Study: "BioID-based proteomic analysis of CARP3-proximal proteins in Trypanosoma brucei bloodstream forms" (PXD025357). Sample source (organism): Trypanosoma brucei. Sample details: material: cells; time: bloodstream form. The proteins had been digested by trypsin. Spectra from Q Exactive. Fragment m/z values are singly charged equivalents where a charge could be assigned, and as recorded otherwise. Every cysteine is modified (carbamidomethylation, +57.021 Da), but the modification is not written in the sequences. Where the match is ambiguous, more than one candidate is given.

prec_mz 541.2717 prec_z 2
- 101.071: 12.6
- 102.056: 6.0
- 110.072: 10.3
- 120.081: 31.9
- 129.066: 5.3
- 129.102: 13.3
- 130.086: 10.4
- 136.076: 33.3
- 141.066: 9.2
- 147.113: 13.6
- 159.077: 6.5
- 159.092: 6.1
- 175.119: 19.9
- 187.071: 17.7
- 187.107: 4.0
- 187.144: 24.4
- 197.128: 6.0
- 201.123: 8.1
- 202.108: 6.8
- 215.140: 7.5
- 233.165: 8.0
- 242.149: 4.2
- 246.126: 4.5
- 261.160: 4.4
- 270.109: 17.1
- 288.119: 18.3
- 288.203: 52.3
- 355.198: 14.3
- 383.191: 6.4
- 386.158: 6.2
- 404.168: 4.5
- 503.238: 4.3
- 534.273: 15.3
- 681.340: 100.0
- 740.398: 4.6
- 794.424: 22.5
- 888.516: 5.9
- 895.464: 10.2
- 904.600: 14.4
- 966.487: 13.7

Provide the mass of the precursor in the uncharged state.
Using (m/z − 1.00728) × 2, the mass is 1080.529 Da.

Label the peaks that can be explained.
mz,ion
175.119,y1
288.203,y2
534.273,y4
681.340,y5
794.424,y6
895.464,y7
187.071,b2
288.119,b3
270.109,b3-H2O
383.191,b4-H2O
159.077,a2
187.144,internal TL-CO
197.128,internal TL-H2O
215.140,internal TL
233.165,internal LF-CO
261.160,internal LF
120.081,F immonium

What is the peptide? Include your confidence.
1) ADTLFMDLR, probability 99%